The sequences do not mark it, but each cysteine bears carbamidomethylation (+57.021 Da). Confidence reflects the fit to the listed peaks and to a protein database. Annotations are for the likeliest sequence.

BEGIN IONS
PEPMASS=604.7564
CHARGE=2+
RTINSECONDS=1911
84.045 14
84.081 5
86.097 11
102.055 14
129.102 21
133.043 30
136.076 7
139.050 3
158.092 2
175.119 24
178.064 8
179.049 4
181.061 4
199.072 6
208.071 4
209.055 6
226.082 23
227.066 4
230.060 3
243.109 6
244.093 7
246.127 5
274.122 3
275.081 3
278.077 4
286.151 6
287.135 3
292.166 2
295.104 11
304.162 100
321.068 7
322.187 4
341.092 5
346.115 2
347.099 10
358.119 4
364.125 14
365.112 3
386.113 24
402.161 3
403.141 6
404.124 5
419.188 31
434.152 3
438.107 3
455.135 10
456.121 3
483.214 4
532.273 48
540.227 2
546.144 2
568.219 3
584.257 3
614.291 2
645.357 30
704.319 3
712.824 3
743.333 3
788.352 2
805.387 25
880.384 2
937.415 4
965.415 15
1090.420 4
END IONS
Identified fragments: y1 (175.119), y2 (304.162), y3 (419.188), y4 (532.273), y5 (645.357), y6 (805.387), y7 (965.415), y7++ (483.214), b2 (244.093), b3 (404.124), y1-NH3 (158.092), y2-H2O (286.151), y2-NH3 (287.135), y3-NH3 (402.161), b2-H2O (226.082), b2-NH3 (227.066), b3-H2O (386.113), b4-H2O (546.144), a1 (102.055), CI-CO internal (246.127), CI internal (274.122), NC internal (275.081), CC internal (321.068), CCI internal (434.152), imm(E-H2O) (84.045), imm(L/I) (86.097), imm(C(cam)) (133.043)
Call: ENCCILDER (99%)
Monoisotopic mass: 1207.4962 Da | Bond coverage: 7 of 8 | Species: Sus scrofa

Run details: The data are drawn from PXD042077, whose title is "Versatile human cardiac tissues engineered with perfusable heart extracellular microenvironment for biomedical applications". organism=Sus scrofa domesticus. The sample: material: decellularized heart extracellular matrix hydrogel. The protease used was trypsin. Data were collected with HCD fragmentation on Q Exactive HF.